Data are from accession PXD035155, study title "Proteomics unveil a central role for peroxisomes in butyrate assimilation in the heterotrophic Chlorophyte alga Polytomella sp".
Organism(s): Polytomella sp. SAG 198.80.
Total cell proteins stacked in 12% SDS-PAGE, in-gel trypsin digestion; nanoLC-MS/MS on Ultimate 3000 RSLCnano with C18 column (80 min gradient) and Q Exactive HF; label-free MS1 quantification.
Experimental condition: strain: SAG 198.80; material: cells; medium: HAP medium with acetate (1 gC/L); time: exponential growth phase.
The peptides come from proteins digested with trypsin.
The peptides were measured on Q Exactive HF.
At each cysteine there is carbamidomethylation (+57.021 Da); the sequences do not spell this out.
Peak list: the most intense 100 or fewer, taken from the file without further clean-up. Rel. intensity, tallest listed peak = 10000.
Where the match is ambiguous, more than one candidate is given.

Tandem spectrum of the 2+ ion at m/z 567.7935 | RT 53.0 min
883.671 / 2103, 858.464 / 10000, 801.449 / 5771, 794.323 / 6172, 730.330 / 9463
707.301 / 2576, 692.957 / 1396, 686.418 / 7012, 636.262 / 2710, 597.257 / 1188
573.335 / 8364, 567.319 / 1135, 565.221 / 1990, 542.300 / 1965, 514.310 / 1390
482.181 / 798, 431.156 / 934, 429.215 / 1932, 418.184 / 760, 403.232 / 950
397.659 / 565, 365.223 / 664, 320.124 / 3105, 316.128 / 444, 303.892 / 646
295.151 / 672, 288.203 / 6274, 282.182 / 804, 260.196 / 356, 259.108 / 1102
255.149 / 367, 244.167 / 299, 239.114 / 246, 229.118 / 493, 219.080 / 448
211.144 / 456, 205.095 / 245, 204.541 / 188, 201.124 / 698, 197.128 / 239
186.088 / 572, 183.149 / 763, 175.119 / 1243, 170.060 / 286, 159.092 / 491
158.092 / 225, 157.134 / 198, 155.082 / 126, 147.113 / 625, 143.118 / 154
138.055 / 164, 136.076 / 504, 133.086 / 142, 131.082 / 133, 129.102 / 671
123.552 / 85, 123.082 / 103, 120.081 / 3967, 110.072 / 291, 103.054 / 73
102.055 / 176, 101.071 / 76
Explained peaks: a1 = 102.055 | immonium F = 120.081 | y1-NH3 = 158.092 | y1 = 175.119 | DL-CO internal = 201.124 | FG internal = 205.095 | DL internal = 229.118 | b2-H2O = 259.108 | y2 = 288.203 | b3-H2O = 316.128 | FGD internal = 320.124 | y3 = 403.232 | b4-H2O = 431.156 | y5 = 573.335 | y6 = 686.418 | y7 = 801.449 | y8 = 858.464
Proposed peptides:
- (ac)-SFGDLGLDLR - 99%
Theoretical neutral mass: 1133.5717 Da; Bonds covered: 7 of 9; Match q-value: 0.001; Source protein: RNA helicase (PPAR00522_LOCUS13759, A0A7S0VAG7); Precursor neutral mass: 1133.572 Da; Order not shown by the fragments: S1-F2, G6-L7